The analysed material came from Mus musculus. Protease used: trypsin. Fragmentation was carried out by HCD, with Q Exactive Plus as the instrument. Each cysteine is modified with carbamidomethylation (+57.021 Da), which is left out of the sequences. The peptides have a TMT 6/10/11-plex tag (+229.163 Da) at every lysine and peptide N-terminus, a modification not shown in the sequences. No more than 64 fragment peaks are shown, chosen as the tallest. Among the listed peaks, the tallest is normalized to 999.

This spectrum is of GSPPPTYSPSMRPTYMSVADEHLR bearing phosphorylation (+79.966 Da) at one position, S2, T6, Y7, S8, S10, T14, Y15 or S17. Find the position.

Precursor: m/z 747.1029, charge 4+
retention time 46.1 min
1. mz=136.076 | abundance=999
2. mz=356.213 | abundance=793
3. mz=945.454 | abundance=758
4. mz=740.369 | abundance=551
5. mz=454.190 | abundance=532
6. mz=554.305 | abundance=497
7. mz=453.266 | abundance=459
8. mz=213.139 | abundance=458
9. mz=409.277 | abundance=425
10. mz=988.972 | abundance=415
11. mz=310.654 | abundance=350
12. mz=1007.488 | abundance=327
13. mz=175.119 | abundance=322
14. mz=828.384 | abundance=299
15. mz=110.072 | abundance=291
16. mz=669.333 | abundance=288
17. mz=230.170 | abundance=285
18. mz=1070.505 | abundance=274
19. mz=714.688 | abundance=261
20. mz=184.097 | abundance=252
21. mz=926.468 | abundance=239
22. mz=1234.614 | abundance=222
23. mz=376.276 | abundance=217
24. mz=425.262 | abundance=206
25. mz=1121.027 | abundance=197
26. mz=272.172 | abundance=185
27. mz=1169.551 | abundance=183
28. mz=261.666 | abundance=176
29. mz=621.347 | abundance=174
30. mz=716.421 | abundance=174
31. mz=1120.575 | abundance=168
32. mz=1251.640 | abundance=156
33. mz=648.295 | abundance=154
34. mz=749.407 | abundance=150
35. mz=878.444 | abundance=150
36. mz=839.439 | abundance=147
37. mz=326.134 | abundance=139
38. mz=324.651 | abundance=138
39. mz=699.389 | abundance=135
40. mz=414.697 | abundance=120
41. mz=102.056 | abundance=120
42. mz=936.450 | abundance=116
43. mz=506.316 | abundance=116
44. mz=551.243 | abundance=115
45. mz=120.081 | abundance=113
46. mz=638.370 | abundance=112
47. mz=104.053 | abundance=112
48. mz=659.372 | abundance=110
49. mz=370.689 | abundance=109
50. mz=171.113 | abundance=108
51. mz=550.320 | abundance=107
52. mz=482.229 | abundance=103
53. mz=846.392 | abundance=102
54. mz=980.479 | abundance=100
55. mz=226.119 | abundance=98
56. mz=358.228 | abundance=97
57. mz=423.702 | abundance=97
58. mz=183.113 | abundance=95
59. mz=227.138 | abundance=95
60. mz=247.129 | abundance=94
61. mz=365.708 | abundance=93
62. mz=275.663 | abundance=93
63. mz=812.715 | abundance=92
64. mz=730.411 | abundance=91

Placement on S2 fits b2+ at 454.190, y19++ at 1121.027 and y20++ at 1169.551; placement on T6 does not. There is a fit between b2+ at 454.190, y18++ at 1070.505 and y19++ at 1121.027 and S2, and none between b2+ at 454.190, y18++ at 1070.505 and y19++ at 1121.027 and Y7. Agreement with b2+ at 454.190, y17++ at 988.972 and y18++ at 1070.505 is found for S2 but not for S8. The modification is located at S2, i.e. GS[Phospho]PPPTYSPSMRPTYMSVADEHLR.

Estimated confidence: 99%
Assignments: 136.076 (imm Y) | 356.213 (b2-H3PO4+) | 945.454 (y16++) | 740.369 (y6+) | 454.190 (b2+) | 554.305 (y4+) | 453.266 (b3-H3PO4+) | 988.972 (y17++) | 175.119 (y1+) | 828.384 (b6-H2O+) | 110.072 (imm H) | 669.333 (y5+) | 230.170 (intact tag) | 1070.505 (y18++) | 926.468 (y8+) | 425.262 (y3+) | 1121.027 (y19++) | 1169.551 (y20++) | 648.295 (b4+) | 839.439 (y7+) | 102.056 (imm E) | 936.450 (y16-H2O++) | 551.243 (b3+) | 104.053 (imm M) | 370.689 (y6++) | 171.113 (int. VA) | 550.320 (b4-H3PO4+) | 846.392 (b6+)